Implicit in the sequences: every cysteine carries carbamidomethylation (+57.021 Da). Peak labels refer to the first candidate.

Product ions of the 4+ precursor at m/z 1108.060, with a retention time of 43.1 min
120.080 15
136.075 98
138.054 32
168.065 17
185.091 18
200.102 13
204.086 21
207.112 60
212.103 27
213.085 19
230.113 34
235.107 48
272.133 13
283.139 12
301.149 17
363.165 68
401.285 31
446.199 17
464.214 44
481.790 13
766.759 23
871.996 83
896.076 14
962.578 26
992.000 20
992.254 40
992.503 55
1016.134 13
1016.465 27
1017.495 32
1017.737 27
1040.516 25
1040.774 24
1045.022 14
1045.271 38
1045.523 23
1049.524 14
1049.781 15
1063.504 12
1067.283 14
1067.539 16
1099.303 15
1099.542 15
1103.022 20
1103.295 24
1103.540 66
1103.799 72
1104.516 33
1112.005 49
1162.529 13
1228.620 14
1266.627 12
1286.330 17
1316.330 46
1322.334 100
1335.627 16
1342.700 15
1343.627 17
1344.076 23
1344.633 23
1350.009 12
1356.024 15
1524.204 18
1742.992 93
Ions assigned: [(401.285, "y3"), (962.578, "y8"), (481.790, "y8++"), (1742.992, "y15"), (871.996, "y15++"), (766.759, "y19+++"), (1322.334, "y33+++"), (1356.024, "y34+++"), (235.107, "b2"), (363.165, "b3"), (464.214, "b4"), (1343.627, "b22++"), (896.076, "b22+++"), (446.199, "b4-H2O"), (207.112, "a2"), (1103.295, "precursor-H2O++++"), (1103.540, "precursor-NH3++++"), (185.091, "internal-DP-CO"), (200.102, "internal-AQ"), (212.103, "internal-QT-H2O"), (213.085, "internal-DP"), (230.113, "internal-QT"), (272.133, "internal-RD"), (283.139, "internal-PAN"), (301.149, "internal-AQT"), (120.080, "F immonium"), (136.075, "Y immonium"), (1103.799, "precursor-NH3++++ M+1")]
Proposed peptide: YAQTPANMFYIVACDNRDQRRDPPQYPVVPVHLDRII via the M+1 peak
Confidence: 55%
Competing matches: something else (45%)

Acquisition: Taxonomy: Homo sapiens. The sample: material: urine; clinical group: healthy; extract: protein fraction (ultrafiltration retentate, digested); fraction: fraction 7-9; method: LC-MS/MS, Q Exactive. The spectra were recorded with HCD fragmentation.